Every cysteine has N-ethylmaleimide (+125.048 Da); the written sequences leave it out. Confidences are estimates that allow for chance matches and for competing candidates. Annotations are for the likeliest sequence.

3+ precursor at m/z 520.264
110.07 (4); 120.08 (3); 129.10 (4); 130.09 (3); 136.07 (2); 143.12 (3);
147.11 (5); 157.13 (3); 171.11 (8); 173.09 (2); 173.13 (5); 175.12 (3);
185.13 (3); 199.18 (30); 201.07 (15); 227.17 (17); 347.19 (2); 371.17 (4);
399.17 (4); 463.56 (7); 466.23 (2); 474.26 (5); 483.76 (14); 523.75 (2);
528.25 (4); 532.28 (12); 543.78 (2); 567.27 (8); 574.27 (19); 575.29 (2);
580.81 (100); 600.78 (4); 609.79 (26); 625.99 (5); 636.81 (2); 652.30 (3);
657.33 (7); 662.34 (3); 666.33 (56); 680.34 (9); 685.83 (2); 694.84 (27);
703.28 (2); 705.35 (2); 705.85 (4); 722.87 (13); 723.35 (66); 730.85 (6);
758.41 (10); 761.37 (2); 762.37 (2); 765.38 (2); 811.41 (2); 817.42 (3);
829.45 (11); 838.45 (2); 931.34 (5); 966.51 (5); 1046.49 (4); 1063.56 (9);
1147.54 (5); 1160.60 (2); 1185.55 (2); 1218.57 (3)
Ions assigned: y1 at 175.12 | y4 at 474.26 | y8 at 758.41 | y9 at 829.45 | y10 at 966.51 | y10^2 at 483.76 | y11 at 1063.56 | y11^2 at 532.28 | y12 at 1160.60 | y12^2 at 580.81 | y13^2 at 694.84 | y13^3 at 463.56 | y14^2 at 723.35 | b2 at 171.11 | b3 at 399.17 | y13-H2O^2 at 685.83 | a2 at 143.12 | a3 at 371.17 | imm(H) at 110.07
Assignment: LGCPPHAGGGIGLER
Estimated probability: 0.99
Could also be: none found
PTMs: only the fixed ones
Molecular formula: C67H107N21O20S
Calculated monoisotopic mass: 1557.7722 Da
Bonds covered: 9 of 14
Neutral mass: 1557.770 Da
Residues the ladder does not order: G8-I11, G12-E14
Further peaks fit a co-eluting peptide: ILLATDNHIGYAEK (3+, m/z 519.95): y1 at 147.11 | b2 at 227.17 | y3 at 347.19 | y5 at 567.27 | y7 at 817.42 | y9 at 1046.49 | y10 at 1147.54 | y11 at 1218.57

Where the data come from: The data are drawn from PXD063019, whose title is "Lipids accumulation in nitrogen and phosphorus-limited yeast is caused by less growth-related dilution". Species in the dataset: Yarrowia lipolytica and Rhodotorula toruloides. Protease: trypsin. The fragments were produced by HCD.